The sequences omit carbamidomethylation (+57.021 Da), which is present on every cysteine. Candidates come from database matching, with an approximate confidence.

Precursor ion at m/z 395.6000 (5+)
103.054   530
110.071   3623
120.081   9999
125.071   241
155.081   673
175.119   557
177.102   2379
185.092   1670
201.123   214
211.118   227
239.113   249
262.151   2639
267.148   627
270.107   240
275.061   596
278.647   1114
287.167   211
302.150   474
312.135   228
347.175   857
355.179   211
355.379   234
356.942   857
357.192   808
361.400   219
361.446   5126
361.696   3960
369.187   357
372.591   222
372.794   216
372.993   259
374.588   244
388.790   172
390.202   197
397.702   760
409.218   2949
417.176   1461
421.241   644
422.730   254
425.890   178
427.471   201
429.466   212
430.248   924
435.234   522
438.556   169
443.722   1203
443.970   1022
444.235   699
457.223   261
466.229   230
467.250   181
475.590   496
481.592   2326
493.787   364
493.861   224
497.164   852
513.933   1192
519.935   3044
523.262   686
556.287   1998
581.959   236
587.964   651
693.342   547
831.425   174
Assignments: y1 +R 175.119, y2 +S 262.151, y3 +F 409.218, y4 +F 556.287, y4^2+ 278.647, y5 +H 693.342, y5^2+ 347.175, y6^2+ +T 397.702, y7^2+ +H 466.229, y11^3+ 481.592, y12^3+ +D 519.935, y14^3+ +GF 587.964, y15^5+ +P 372.591, b3 +DPG 270.107, b4 +F 417.176, y7-18^2+ 457.223, a2 185.092, internal PG 155.081, internal HT-28 211.118, internal HT 239.113, internal PGF 302.150, imm. H 110.071, imm. F 120.081, y15^5+ M+1 372.794, y15^5+ M+2 372.993
Peptide: DPGFDLRLEHTHFFSR
Chance of being right: 99%
PTMs: none
Molecular formula: C90H128N26O25
Monoisotopic mass: 1972.9544 Da
Cleavages seen: 12 of 15
Organism: Homo sapiens
Order taken from the database: L6-E9

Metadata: This sample is of Homo sapiens origin. Experimental condition: clinical group: acute myeloid leukemia; method: Q Exactive LC-MS/MS. Digestion of the proteins employed trypsin. Fragmentation by HCD.